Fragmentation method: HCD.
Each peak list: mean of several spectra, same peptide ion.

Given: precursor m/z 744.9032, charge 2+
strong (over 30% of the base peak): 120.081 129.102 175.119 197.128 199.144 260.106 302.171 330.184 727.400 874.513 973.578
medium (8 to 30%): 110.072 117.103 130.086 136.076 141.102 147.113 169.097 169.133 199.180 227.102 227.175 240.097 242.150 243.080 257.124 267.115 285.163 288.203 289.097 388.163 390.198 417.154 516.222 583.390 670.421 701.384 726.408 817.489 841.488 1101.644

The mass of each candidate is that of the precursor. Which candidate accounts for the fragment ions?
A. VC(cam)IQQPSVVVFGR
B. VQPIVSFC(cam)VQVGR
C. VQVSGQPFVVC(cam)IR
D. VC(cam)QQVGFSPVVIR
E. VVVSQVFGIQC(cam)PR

Option D: VC(cam)QQVGFSPVVIR. Matching the b and y ions to the spectrum gives 2 for A, 1 for B, 2 for C, 11 for D and 2 for E.

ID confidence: 99%
Fragment ions: 874.513 (y8+) | 175.119 (y1+) | 973.578 (y9+) | 260.106 (b2+) | 120.081 (imm. F) | 670.421 (y6+) | 516.222 (b4+) | 583.390 (y5+) | 417.154 (int(C(cam)QQ)) | 1101.644 (y10+) | 288.203 (y2+) | 817.489 (y7+) | 388.163 (b3+)